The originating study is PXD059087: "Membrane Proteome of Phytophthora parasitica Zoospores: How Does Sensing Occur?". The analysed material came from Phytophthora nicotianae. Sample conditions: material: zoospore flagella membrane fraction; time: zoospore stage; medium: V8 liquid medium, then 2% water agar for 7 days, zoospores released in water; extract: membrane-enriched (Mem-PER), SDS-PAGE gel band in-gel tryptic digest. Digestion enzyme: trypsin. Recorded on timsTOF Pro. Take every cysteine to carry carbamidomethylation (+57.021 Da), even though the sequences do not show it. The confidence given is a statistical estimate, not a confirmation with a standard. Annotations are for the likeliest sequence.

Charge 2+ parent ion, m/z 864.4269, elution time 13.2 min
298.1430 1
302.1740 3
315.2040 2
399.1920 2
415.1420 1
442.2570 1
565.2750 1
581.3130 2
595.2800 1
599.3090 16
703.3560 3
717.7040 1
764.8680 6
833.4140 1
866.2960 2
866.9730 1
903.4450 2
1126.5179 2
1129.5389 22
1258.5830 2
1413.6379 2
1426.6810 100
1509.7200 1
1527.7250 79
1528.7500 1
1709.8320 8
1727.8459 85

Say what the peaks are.
315.20 [y3] | 703.36 [y7] | 903.45 [y9] | 1129.54 [y11] | 565.28 [y11 2+] | 1258.58 [y12] | 1426.68 [y14] | 1527.73 [y15] | 302.17 [b3] | 599.31 [b6] | 1126.52 [b11] | 1413.64 [b14] | 1509.72 [y15-H2O] | 1727.85 [parent] | 298.14 [int PAE] | 399.19 [int TPAE]

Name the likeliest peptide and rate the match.
TVTPAEPEAETSAEPAK
Assignment confidence: 99%